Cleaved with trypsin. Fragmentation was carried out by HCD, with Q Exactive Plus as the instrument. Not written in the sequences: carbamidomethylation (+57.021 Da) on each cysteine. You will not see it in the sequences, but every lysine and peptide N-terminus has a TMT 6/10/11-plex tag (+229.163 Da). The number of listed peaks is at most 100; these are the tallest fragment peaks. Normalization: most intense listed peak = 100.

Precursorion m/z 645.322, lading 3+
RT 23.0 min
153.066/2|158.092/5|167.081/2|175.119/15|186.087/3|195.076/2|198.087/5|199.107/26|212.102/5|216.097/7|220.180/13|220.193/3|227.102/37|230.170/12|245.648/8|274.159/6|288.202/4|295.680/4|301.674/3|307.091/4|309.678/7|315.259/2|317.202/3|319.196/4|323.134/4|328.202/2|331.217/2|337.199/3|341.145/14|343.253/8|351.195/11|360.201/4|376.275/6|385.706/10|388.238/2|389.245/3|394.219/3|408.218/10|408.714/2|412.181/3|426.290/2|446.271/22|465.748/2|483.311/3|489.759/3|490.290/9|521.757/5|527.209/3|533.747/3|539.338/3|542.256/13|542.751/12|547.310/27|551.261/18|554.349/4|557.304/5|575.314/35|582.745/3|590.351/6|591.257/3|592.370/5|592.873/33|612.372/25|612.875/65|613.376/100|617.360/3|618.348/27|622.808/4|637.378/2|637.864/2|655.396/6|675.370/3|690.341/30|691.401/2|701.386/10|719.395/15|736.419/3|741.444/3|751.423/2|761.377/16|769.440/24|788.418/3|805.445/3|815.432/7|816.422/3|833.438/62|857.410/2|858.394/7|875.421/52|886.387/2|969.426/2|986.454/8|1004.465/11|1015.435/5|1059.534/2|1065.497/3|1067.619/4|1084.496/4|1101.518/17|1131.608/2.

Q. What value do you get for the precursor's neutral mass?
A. (m/z − 1.00728) × 3 = 1932.944 Da.

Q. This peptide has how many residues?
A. Peptide length = 16 residues.

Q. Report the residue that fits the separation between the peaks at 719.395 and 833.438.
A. The gap is 114.043, which matches asparagine (N), residue mass 114.043.

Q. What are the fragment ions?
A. 833.438 b6, 875.421 y8, 227.102 internal-PE, 575.314 y5, 690.341 y6, 547.310 b3, 618.348 b4, 199.107 internal-PE-CO, 769.440 b6-CH4SO, 446.271 y4, 551.261 y10 2+, 1101.518 y10, 761.377 y7, 175.119 y1, 719.395 b5, 341.145 internal-NPE, 542.256 y10-H2O 2+, 542.751 y10-NH3 2+, 230.170 intact tag, 1004.465 y9, 701.386 b5-H2O, 490.290 b2, 343.253 b1, 986.454 y9-H2O, 858.394 y8-NH3, 216.097 internal-TN, 815.432 b6-H2O, 655.396 b5-CH4SO, 590.351 a4, 198.087 internal-TN-H2O, 557.304 y5-H2O, 158.092 y1-NH3, 212.102 internal-NP, 554.349 b4-CH4SO, 1084.496 y10-NH3, 288.202 y2, 323.134 internal-NPE-H2O, 805.445 a6, 412.181 internal-PENA, 186.087 internal-NA, 483.311 b3-CH4SO, 527.209 internal-PENAD, 1059.534 b8, 691.401 a5, 857.410 y8-H2O, 426.290 b2-CH4SO, 315.259 a1

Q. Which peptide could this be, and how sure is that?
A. LM[+15.9949]GATNPENADEGTIR
Confidence: confident, 99%
Also possible: none found